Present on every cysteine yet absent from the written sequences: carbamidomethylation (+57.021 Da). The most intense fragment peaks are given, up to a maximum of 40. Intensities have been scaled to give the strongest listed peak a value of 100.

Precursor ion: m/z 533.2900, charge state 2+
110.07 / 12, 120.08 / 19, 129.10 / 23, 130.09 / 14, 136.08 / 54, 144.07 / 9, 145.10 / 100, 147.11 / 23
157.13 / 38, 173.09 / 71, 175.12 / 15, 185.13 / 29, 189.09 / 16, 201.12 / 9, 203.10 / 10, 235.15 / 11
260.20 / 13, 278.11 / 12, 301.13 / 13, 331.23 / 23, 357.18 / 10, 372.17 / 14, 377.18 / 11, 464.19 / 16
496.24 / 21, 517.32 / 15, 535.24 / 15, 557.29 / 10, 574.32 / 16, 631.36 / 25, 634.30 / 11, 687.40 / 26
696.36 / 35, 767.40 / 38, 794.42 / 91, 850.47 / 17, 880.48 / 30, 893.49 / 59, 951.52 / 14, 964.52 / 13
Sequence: TAVYNWALK
Match confidence: 99%
Mods: none; Mass error: -0.0 ppm; Bonds covered: 8 of 8; From protein: Serine/threonine-protein kinase ATR (Atr, Q9JKK8); Organism: Mus musculus; Measured neutral mass: 1064.565 Da; Residues whose order the peaks leave open: none
Assignments: y1-H2O+ = 129.10 | y1-NH3+ = 130.09 | immonium Y = 136.08 | a2+ = 145.10 | y1+ = 147.11 | int(AL-CO) = 157.13 | b2+ = 173.09 | int(AL) = 185.13 | y2+ = 260.20 | int(YN) = 278.11 | int(NW) = 301.13 | y3+ = 331.23 | int(NWA) = 372.17 | int(VYN) = 377.18 | int(YNW) = 464.19 | y4+ = 517.32 | y5+ = 631.36 | y6+ = 794.42 | y7+ = 893.49 | y8+ = 964.52

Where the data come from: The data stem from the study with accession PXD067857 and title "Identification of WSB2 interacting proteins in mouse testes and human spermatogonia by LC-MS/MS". Species in the dataset: Homo sapiens and Mus musculus. Sample conditions: material: testis lysate; treatment: control IgG pull-down. The digesting enzyme was trypsin. Acquisition was done on Orbitrap Fusion Lumos. Fragment peaks have been charge-reduced to 1+ wherever their charge could be determined.